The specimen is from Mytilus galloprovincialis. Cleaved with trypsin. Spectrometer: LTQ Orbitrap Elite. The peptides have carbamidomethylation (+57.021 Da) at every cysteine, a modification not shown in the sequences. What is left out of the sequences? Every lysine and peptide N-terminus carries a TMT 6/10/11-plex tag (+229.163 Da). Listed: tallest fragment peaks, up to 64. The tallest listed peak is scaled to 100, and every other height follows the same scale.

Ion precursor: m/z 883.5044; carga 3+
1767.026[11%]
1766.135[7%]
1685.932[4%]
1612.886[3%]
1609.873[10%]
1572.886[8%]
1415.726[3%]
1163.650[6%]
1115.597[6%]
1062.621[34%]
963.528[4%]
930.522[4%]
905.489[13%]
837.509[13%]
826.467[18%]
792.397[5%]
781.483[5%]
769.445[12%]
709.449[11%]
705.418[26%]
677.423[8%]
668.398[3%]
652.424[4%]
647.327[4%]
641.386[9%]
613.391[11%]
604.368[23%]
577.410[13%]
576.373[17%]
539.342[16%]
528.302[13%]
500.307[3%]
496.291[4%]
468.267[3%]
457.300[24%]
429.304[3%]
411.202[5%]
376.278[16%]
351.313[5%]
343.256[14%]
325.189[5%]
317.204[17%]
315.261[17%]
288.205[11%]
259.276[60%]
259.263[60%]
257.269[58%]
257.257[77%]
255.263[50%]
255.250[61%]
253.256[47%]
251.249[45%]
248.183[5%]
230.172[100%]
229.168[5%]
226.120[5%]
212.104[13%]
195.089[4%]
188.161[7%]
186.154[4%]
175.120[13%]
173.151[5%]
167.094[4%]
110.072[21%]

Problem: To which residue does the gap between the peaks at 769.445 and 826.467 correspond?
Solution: They sit 57.022 apart, and that matches glycine (G) (residue mass 57.021).

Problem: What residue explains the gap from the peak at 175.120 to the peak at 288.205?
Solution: The residue mass of leucine or isoleucine (L/I) is 113.084, which matches the gap of 113.085.

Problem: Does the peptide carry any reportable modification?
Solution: No, nothing to report.

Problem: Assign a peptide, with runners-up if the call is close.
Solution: SPNLQGHIYFKLFNNEIR - secure, 99%

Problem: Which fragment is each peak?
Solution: y1 at 175.120, y2 at 288.205, y7 at 905.489, y9^2 at 705.418, y10 at 1572.886, b1 at 317.204, b3 at 528.302, b4 at 641.386, b5 at 769.445, b6 at 826.467, b7 at 963.528, a3 at 500.307, a4 at 613.391, imm. H at 110.072, intact tag at 230.172
Apparently also in the isolation window: INFTPQGAGIYK/2 at m/z 884.02, with y1 at 376.278, b2 at 457.300, y2 at 539.342, b3 at 604.368, y3 at 652.424, y4 at 709.449, y6 at 837.509, y8 at 1062.621